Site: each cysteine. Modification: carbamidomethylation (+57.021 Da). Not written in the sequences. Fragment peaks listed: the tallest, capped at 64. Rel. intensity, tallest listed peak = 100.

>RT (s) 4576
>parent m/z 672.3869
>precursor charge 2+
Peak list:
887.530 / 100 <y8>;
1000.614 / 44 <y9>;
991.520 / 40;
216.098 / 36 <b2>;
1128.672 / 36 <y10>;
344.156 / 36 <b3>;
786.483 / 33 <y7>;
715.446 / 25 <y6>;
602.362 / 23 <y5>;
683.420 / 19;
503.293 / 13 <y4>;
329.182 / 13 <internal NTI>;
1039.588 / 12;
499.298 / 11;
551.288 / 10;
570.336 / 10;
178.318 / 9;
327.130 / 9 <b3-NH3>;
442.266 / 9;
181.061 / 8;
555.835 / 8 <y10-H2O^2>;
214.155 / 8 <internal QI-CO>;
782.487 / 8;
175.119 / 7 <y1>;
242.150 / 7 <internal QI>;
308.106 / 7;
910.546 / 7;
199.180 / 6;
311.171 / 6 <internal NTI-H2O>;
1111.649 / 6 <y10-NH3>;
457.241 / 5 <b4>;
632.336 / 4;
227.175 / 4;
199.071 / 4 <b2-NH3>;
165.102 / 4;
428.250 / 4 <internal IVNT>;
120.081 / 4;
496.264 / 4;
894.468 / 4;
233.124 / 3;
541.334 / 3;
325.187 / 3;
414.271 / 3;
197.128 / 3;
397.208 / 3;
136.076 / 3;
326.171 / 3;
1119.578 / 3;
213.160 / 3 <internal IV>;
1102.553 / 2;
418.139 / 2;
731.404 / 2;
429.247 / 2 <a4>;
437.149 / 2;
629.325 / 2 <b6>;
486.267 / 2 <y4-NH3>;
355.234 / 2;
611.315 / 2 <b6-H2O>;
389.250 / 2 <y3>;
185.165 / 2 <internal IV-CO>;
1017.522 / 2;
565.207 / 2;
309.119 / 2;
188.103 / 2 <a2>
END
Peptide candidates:
1. SQQITAIVNTIR, confident, 99%
Molecular formula: C57H102N18O19 | Error: +1.8 ppm | Intensity explained: 66% | Precursor neutral mass: 1342.759 Da | Stretches of unproven order: S1-Q2, T10-I11

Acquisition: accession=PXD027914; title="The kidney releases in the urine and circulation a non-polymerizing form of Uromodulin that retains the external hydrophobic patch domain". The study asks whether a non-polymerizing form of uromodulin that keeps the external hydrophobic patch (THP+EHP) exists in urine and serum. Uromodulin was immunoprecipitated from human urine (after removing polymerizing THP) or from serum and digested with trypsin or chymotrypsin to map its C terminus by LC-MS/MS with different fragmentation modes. Sample details: organism: Homo sapiens; method: Orbitrap Fusion Lumos, trypsin digest, EThcD. Proteins were proteolysed with trypsin. Precursors were fragmented using HCD.